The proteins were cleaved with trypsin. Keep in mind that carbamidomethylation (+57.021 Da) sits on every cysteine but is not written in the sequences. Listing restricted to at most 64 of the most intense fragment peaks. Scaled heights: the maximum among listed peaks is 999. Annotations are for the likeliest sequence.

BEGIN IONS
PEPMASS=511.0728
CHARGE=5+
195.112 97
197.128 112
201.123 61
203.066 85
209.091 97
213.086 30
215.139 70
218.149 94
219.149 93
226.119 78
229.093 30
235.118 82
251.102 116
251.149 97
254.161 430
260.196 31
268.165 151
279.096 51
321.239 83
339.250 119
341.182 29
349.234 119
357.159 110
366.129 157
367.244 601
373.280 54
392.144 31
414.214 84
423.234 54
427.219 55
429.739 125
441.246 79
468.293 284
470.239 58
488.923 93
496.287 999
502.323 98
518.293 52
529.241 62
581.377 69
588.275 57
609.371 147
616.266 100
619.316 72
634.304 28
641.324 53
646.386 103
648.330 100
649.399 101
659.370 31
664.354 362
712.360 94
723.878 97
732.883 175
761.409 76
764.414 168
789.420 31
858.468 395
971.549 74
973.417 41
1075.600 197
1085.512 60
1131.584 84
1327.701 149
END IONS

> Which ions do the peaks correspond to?
ion	m/z
y2 +AK	218.149
y5 +QTA	518.293
y6 +K	646.386
y7 +D	761.409
y8 +P	858.468
y8^2	429.739
y9 +L	971.549
y10 +C	1131.584
y12 +PV	1327.701
y12^2	664.354
y13^2 +H	732.883
y13^3	488.923
y14^2 +I	789.420
y16^3 +DY	619.316
y17^3 +S	648.330
b2 +RP	254.161
b3 +I	367.244
b4 +E	496.287
b5 +L	609.371
y2-NH3	201.123
y13-H2O^2	723.878
b3-H2O	349.234
a3	339.250
a4	468.293
a5	581.377
int PV	197.128
int SD	203.066
int PD	213.086
int HP	235.118
int DY-CO	251.102
int IH	251.149
int DY	279.096
int PDK	341.182
int PVC	357.159
int SDY	366.129
int YIH	414.214
int PVCL	470.239
int DYIH	529.241
int PDKQTA	641.324

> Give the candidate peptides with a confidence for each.
RPIELSDYIHPVCLPDKQTAAK - very strong

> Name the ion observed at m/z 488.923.
The peak at m/z 488.923 comes from y13^3, that is, the last 13 residues (HPVCLPDKQTAAK), charge 3+.

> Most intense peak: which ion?
m/z 496.287 represents b4, namely the first 4 residues (RPIE), charge 1+.